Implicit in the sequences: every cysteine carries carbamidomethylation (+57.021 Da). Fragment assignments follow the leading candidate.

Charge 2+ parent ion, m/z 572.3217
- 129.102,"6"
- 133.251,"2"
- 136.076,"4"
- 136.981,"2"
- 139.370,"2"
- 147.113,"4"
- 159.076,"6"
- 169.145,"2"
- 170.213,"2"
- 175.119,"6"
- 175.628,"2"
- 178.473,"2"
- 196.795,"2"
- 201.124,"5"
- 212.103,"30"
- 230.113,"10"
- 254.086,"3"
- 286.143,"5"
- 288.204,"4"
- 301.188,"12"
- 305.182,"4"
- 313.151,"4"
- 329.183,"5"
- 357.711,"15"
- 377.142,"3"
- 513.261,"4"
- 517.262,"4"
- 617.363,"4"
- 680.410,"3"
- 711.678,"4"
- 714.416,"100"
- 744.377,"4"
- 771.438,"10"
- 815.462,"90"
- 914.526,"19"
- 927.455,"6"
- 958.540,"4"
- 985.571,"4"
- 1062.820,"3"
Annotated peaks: 175.119: y1 | 288.204: y2 | 617.363: y5 | 714.416: y6 | 357.711: y6++ | 815.462: y7 | 914.526: y8 | 985.571: y9 | 159.076: b2 | 230.113: b3 | 329.183: b4 | 212.103: b3-H2O | 301.188: a4 | 201.124: int. VT
Possible sequences: {"ASAVTPTVELR": "99%"}
Molecular formula: C49H86N14O17 | Precursor mass error: -0.6 ppm | Share of listed intensity explained: 77% | Bond coverage: 7 of 10 | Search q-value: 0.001 | Protein match: Fatty acid-binding protein, muscle (LOC113493519, A0A7E5VGA5) | Location: 33-43 | Termini: one end was not made by the enzyme

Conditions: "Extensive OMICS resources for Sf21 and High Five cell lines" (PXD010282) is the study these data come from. The study covers Spodoptera frugiperda and Trichoplusia ni. Experimental condition: strain: High Five; material: cells; extract: tryptic peptides, high pH reversed-phase prefractionated; method: MaxQuant Andromeda peak list, HCD FTMS. Enzyme used for proteolysis: trypsin. Note that fragments of known charge are reported as if singly charged.